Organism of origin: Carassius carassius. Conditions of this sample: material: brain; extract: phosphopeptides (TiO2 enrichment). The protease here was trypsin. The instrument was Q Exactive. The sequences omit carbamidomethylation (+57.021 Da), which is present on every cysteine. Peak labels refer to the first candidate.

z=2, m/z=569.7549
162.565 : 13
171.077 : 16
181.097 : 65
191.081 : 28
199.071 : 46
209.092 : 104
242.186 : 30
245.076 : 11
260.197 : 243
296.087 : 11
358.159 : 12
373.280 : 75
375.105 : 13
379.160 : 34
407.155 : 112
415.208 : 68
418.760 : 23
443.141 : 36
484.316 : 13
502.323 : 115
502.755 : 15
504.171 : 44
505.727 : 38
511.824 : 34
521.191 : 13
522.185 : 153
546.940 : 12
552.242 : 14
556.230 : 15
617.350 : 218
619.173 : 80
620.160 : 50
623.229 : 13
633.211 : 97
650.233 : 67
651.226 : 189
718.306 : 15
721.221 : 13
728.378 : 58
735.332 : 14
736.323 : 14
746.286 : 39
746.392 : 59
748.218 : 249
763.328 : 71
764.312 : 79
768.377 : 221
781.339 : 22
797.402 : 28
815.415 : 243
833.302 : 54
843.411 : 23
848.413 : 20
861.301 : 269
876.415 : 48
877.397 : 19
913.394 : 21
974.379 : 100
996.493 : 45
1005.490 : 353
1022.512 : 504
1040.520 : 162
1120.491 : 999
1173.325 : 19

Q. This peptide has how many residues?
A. It has 9 residues.

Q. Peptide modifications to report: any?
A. Yes. Modification list: phosphorylation on S3.

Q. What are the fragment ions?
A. 209.092 [b2-NH3+]; 242.186 [y2-H2O+]; 260.197 [y2+]; 358.159 [internal DEI]; 373.280 [y3+]; 375.105 [b3-H2O+]; 484.316 [y4-H2O+]; 502.323 [y4+]; 505.727 [y8++]; 617.350 [y5+]; 619.173 [b5-H2O+]; 620.160 [b5-NH3+]; 728.378 [y6-H2O+]; 746.392 [y6+]; 748.218 [b6-H2O+]; 781.339 [b7-H3PO4+]; 815.415 [y7-H3PO4+]; 861.301 [b7-H2O+]; 913.394 [y7+]; 974.379 [b8-H2O+]

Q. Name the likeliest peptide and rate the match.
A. QPS[+79.9663]EDEIIK
Match probability: 99%
Next best: none in contention

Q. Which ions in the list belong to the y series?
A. y2, y3, y4, y5, y6, y7 and y8.

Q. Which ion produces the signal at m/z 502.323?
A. You are looking at y4+ at m/z 502.323, which corresponds to the last 4 residues (EIIK), charge 1+.

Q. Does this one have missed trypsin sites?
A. Missed sites: 0.